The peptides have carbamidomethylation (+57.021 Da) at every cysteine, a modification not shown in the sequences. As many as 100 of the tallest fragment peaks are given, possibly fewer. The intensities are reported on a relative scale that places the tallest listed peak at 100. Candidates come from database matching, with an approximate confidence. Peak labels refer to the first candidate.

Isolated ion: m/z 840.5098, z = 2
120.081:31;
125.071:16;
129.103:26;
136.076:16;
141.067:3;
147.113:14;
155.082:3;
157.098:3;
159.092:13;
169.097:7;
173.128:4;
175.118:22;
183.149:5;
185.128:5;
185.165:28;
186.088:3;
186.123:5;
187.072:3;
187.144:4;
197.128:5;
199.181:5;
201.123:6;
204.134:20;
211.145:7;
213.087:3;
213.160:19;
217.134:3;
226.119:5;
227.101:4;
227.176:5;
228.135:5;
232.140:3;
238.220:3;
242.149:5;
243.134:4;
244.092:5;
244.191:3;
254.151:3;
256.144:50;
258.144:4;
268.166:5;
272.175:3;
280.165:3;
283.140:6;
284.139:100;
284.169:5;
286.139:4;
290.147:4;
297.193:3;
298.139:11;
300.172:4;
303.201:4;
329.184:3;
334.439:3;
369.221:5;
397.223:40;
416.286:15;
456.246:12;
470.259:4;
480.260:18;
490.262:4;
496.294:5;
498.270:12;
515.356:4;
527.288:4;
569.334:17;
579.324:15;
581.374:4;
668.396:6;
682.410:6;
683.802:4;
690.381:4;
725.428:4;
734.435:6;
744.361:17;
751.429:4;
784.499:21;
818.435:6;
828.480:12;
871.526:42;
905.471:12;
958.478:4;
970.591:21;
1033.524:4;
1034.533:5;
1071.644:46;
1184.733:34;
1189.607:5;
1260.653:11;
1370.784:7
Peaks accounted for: 129.103 = y1-18 | 147.113 = y1 | 159.092 = immonium W | 185.165 = a2 | 186.123 = y2-18 | 204.134 = y2 | 213.160 = b2 | 286.139 = int. SPT | 303.201 = y3 | 397.223 = int. LPW | 416.286 = y4 | 496.294 = b4 | 498.270 = int. PWLT | 515.356 = y5 | 725.428 = y14-18^2+ | 734.435 = y14^2+ | 784.499 = y8 | 871.526 = y9 | 970.591 = y10 | 1071.644 = y11 | 1184.733 = y12 | 1370.784 = y13
Peptide call: VLPWLTVSPTAVLVGK (high, 99%)
Chemical formula: C81H134N18O20; Precursor mass error: +1.7 ppm; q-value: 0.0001; Observed mass: 1679.005 Da; Residues whose order the peaks leave open: V1-L2, P9-A11

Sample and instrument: Sample from Myxococcus xanthus DK 1622. Sample conditions: strain: DK1622 derivative. Proteins were subjected to digestion with trypsin. Instrument used: Q Exactive.